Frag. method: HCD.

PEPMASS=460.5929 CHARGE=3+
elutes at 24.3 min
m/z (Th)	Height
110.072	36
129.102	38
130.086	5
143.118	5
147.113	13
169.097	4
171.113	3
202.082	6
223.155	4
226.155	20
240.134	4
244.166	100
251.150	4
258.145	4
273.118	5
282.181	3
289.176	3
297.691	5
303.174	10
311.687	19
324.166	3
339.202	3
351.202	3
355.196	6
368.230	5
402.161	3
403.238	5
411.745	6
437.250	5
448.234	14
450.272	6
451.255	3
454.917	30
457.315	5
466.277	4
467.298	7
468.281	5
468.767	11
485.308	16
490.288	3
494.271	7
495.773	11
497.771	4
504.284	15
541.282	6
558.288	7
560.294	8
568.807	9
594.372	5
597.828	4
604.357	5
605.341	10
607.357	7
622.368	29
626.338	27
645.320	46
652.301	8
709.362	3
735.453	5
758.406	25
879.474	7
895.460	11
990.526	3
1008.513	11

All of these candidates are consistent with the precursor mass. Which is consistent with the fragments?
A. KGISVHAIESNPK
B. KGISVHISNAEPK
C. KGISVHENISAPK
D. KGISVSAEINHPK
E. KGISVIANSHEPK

B - KGISVHISNAEPK.

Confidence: 99%
Peak identities: 110.072 (H immonium); 129.102 (y1-H2O); 130.086 (y1-NH3); 143.118 (internal GI-CO); 147.113 (y1); 169.097 (b2-NH3); 171.113 (internal GI); 202.082 (internal SN); 223.155 (internal HI-CO); 226.155 (y2-H2O); 240.134 (internal GIS-H2O); 244.166 (y2); 251.150 (internal HI); 258.145 (internal GIS); 273.118 (internal SNA); 282.181 (b3-NH3); 303.174 (b6-NH3 2+); 311.687 (b6 2+); 324.166 (internal SVH); 355.196 (y3-H2O); 368.230 (b7 2+); 402.161 (internal SNAE); 411.745 (b8 2+); 437.250 (internal ISVH); 448.234 (y8 2+); 454.917 (precursor-NH3 3+); 457.315 (a5); 467.298 (b5-H2O); 468.281 (b5-NH3); 468.767 (b9 2+); 485.308 (b5); 495.773 (b10-NH3 2+); 497.771 (y9 2+); 504.284 (b10 2+); 541.282 (y10 2+); 558.288 (y5); 560.294 (b11-NH3 2+); 568.807 (b11 2+); 594.372 (a6); 597.828 (y11 2+); 604.357 (b6-H2O); 605.341 (b6-NH3); 622.368 (b6); 626.338 (y12 2+); 645.320 (y6); 735.453 (b7); 758.406 (y7); 895.460 (y8)